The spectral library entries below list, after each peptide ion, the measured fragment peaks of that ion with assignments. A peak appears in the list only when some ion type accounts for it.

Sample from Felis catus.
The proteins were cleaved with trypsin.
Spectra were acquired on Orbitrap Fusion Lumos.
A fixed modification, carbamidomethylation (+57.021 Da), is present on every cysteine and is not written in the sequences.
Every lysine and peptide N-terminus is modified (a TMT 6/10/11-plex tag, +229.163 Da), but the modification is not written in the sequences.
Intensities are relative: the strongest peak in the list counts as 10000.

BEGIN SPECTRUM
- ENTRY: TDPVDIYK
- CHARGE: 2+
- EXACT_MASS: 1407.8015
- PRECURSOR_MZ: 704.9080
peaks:
[136.075, 266] = Y immonium,
[230.169, 4878] = intact tag,
[303.222, 555] = a(1)+,
[312.154, 510] = int DPV,
[331.217, 1175] = b(1)+,
[376.275, 3384] = y(1)+,
[446.243, 10000] = b(2)+,
[539.338, 2343] = y(2)+,
[543.298, 347] = b(3)+,
[614.370, 365] = a(4)+,
[642.364, 453] = b(4)+,
[652.421, 3401] = y(3)+,
[695.900, 878] = prec-H2O++,
[757.390, 4160] = b(5)+,
[767.448, 900] = y(4)+,
[866.510, 344] = y(5)+,
[870.475, 939] = b(6)+,
[945.558, 481] = y(6)-H2O+,
[963.568, 7646] = y(6)+,
[1033.534, 862] = b(7)+,
[1078.591, 1000] = y(7)+
END SPECTRUM
Chance of being right: 0.99

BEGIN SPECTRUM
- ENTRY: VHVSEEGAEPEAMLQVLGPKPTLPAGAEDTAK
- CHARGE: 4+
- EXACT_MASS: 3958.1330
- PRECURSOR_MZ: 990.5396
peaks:
[227.102, 1025] = int EP,
[230.170, 3228] = intact tag,
[298.139, 4556] = int AEP,
[376.274, 1481] = y(1)+,
[447.312, 1437] = y(2)+,
[466.296, 1429] = b(2)+,
[484.255, 1171] = b(7)++,
[519.773, 1113] = b(8)++,
[548.359, 1823] = y(3)+,
[565.366, 983] = b(3)+,
[584.296, 4062] = b(9)++,
[663.386, 1854] = y(4)+,
[697.342, 2854] = b(11)++,
[732.862, 4827] = b(12)++,
[798.383, 2756] = b(13)++,
[918.953, 1129] = b(15)++,
[920.488, 1344] = y(7)+,
[927.538, 6436] = y(14)++,
[956.049, 6079] = y(15)++,
[967.505, 1217] = b(7)+,
[1012.591, 6401] = y(16)++,
[1038.542, 1805] = b(8)+,
[1062.124, 1376] = y(17)++,
[1088.575, 4360] = y(9)+,
[1167.582, 10000] = b(9)+,
[1399.752, 2281] = y(12)+
END SPECTRUM
Chance of being right: 0.99

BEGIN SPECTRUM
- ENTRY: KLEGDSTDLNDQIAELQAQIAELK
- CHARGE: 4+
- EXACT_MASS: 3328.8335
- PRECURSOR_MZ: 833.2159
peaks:
[101.070, 530] = Q immonium,
[173.091, 194] = int AE-CO,
[185.127, 421] = int IA,
[200.102, 639] = int QA,
[201.086, 825] = int AE,
[214.154, 237] = int QI-CO,
[230.076, 313] = int ND,
[230.169, 1046] = intact tag,
[242.149, 901] = int QI,
[244.091, 225] = int DQ,
[313.186, 512] = int QIA,
[314.169, 548] = int IAE,
[328.161, 278] = int QAQ,
[358.135, 332] = int NDQ,
[376.275, 3123] = y(1)+,
[442.229, 318] = int QIAE,
[456.789, 207] = y(6)-H2O++,
[471.218, 223] = int LNDQ,
[489.359, 2202] = y(2)+,
[501.304, 1290] = b(5)++,
[544.819, 548] = b(6)++,
[595.344, 886] = b(7)++,
[600.390, 382] = y(3)-H2O+,
[618.400, 2332] = y(3)+,
[652.857, 8208] = b(8)++,
[689.436, 5923] = y(4)+,
[709.399, 4404] = b(9)++,
[766.420, 3486] = b(10)++,
[802.517, 2499] = y(5)+,
[814.928, 558] = b(11)-H2O++,
[815.415, 256] = b(11)-NH3++,
[823.933, 6543] = b(11)++,
[878.953, 482] = b(12)-H2O++,
[879.451, 878] = b(12)-NH3++,
[887.962, 10000] = b(12)++,
[912.567, 233] = y(6)-H2O+,
[913.555, 757] = y(6)-NH3+,
[930.581, 1354] = y(6)+,
[935.990, 447] = b(13)-NH3++,
[944.503, 2712] = b(13)++,
[980.022, 1626] = b(14)++,
[1036.028, 226] = b(15)-NH3++,
[1044.543, 2075] = b(15)++,
[1101.081, 586] = b(16)++,
[1112.647, 260] = y(8)-NH3+,
[1129.675, 710] = y(8)+,
[1242.753, 263] = y(9)+,
[1304.704, 447] = b(8)+,
[1417.790, 334] = b(9)+
END SPECTRUM
Chance of being right: 0.99

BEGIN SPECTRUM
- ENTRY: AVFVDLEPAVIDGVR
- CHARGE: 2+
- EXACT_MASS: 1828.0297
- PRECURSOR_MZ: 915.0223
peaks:
[120.080, 356] = F immonium,
[141.102, 192] = int PA-CO,
[158.091, 716] = y(1)-NH3+,
[169.096, 748] = int PA,
[175.118, 2502] = y(1)+,
[199.106, 324] = int EP-CO,
[227.102, 193] = int EP,
[230.169, 4812] = intact tag,
[268.165, 839] = int PAV,
[273.211, 1824] = a(1)+,
[301.206, 5732] = b(1)+,
[314.181, 439] = y(3)-NH3+,
[331.208, 10000] = y(3)+,
[362.171, 215] = int FVD,
[372.280, 1470] = a(2)+,
[381.246, 219] = int PAVI,
[385.207, 231] = int VIDG,
[400.274, 4963] = b(2)+,
[429.207, 388] = y(4)-NH3+,
[446.235, 574] = y(4)+,
[496.276, 336] = int PAVID,
[519.348, 699] = a(3)+,
[542.291, 267] = y(5)-NH3+,
[547.343, 3237] = b(3)+,
[559.317, 345] = y(5)+,
[618.415, 294] = a(4)+,
[646.411, 1644] = b(4)+,
[761.438, 4814] = b(5)+,
[809.455, 350] = y(8)-NH3+,
[826.476, 3362] = y(8)+,
[874.521, 1305] = b(6)+,
[955.520, 540] = y(9)+,
[975.563, 568] = a(7)+,
[976.570, 588] = a(7)+ iso1,
[1003.564, 3376] = b(7)+,
[1004.566, 4004] = b(7)+ iso1,
[1068.602, 2238] = y(10)+,
[1183.631, 1140] = y(11)+,
[1282.689, 573] = y(12)+,
[1429.758, 641] = y(13)+
END SPECTRUM
Chance of being right: 0.99